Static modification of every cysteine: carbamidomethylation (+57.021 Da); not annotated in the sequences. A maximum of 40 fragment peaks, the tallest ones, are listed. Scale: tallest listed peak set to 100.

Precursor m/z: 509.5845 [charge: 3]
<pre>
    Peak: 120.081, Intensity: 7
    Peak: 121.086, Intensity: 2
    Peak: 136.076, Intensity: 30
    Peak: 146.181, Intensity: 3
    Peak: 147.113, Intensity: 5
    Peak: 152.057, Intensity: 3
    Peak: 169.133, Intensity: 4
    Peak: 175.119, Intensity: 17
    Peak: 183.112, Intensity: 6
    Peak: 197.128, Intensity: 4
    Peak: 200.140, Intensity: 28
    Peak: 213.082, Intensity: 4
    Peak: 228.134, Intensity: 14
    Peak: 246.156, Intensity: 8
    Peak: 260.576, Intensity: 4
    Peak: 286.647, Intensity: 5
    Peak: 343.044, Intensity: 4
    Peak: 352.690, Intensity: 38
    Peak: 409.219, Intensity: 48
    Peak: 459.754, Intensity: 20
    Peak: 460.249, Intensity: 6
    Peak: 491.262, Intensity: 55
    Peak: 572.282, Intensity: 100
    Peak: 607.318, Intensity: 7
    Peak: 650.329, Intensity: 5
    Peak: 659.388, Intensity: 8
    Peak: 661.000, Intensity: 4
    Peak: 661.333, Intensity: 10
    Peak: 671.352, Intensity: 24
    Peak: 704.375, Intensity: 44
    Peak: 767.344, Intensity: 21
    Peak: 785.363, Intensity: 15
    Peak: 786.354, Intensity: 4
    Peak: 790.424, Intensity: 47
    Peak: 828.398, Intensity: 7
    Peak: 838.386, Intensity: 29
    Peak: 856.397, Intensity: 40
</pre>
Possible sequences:
- EIGHGSFGAVYYAR [90%]
Mods: none | Elemental formula: C70H99N19O20 | Precursor error: +0.2 ppm | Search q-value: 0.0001 | Neutral mass: 1525.732 Da
Annotated peaks: 572.282: y4, 409.219: y3, 856.397: b9, 136.076: imm. Y, 838.386: b9-18, 671.352: y5, 767.344: b8-18, 175.119: y1, 785.363: b8, 228.134: int GAV, 246.156: y2, 120.081: imm. F, 828.398: a9, 286.647: y4(2+)

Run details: The study covers Spodoptera frugiperda and Trichoplusia ni. Sample conditions: strain: High Five; material: cells; extract: tryptic peptides, high pH reversed-phase prefractionated; method: MaxQuant Andromeda peak list, HCD FTMS. enzyme=trypsin. Fragment m/z values are singly charged equivalents where a charge could be assigned, and as recorded otherwise.